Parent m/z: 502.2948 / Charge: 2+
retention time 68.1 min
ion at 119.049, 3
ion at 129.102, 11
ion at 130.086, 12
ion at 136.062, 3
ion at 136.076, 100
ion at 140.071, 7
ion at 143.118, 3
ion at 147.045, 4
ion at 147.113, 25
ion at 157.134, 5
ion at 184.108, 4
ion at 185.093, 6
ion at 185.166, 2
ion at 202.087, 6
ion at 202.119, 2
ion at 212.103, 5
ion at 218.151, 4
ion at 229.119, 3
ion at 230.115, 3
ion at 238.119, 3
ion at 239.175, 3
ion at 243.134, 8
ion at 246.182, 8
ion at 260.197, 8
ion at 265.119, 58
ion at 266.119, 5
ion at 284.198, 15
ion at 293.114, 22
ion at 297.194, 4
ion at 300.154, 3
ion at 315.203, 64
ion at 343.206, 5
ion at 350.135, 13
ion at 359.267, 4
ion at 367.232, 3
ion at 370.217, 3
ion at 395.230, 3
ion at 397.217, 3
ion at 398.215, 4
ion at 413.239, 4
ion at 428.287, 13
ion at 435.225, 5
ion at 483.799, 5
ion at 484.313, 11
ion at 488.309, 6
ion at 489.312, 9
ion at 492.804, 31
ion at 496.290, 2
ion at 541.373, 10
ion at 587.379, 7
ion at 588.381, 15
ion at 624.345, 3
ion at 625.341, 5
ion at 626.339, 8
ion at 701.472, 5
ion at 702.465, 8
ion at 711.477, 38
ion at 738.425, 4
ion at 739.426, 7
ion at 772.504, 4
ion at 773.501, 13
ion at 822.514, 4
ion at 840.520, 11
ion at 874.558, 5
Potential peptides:
1. YEGIILPAK - 99%
Formula: C48H78N10O13; Precursor error: +0.1 ppm; Matched intensity: 60%; Bonds covered: 8 of 8; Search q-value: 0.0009
Annotated peaks: {"147.11": "y1", "218.15": "y2", "315.20": "y3", "428.29": "y4", "541.37": "y5", "711.48": "y7", "840.52": "y8", "293.11": "b2", "350.14": "b3", "129.10": "y1-H2O", "130.09": "y1-NH3", "297.19": "y3-H2O", "822.51": "y8-H2O", "265.12": "a2", "284.20": "internal-GII", "300.15": "internal-EGI", "413.24": "internal-EGII", "136.08": "imm. Y"}

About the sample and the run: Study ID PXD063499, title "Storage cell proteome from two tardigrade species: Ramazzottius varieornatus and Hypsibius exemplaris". The study covers Ramazzottius varieornatus and Hypsibius exemplaris. The sample: material: storage cells; treatment: starved 48 h. Enzyme used for proteolysis: trypsin. The instrument in this experiment was Orbitrap Exploris 480; ions were fragmented by HCD.